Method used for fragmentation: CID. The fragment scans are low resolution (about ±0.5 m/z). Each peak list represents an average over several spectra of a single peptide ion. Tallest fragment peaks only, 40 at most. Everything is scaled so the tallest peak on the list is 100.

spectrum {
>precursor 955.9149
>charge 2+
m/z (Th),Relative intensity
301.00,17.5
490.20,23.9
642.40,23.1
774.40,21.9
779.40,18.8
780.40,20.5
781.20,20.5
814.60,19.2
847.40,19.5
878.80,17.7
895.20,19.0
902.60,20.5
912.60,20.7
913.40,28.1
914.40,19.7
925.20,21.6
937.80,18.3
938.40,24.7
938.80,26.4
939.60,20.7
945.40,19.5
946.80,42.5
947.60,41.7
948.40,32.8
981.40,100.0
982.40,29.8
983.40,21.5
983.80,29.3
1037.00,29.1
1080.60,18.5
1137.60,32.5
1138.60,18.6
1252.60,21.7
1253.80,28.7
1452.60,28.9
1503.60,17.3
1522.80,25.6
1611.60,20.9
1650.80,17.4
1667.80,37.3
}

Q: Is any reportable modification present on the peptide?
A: Yes - carbamidomethylation on C12.

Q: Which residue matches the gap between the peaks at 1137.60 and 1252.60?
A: The gap amounts to 115.00; the matching residue is aspartate (D) at residue mass 115.03.

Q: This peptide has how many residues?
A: Residue count: 17.

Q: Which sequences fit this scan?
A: WNSAAEDGVSDC[Carbamidomethyl]EVFPK, 99%

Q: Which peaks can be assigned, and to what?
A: b(2) at 301.00; y(4) at 490.20; b(6)-NH3 at 642.40; b(7) at 774.40; y(6) at 779.40; b(9)-H2O at 912.60; b(9)-NH3 at 913.40; b(9)-NH3 iso1 at 914.40; parent-H2O++ at 946.80; y(8) at 981.40; y(8) iso1 at 982.40; y(9) at 1080.60; y(10) at 1137.60; y(10) iso1 at 1138.60; y(11) at 1252.60; y(13) at 1452.60; b(14)-NH3 at 1503.60; b(15)-NH3 at 1650.80; b(15) at 1667.80

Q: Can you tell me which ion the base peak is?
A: The m/z 981.40 peak is y(8), meaning the last 8 residues (SDCEVFPK), charge 1+.

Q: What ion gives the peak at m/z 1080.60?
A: m/z 1080.60 = y(9); the last 9 residues (VSDCEVFPK), charge 1+.

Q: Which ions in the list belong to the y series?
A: y4, y6, y8, y9, y10, y11 and y13.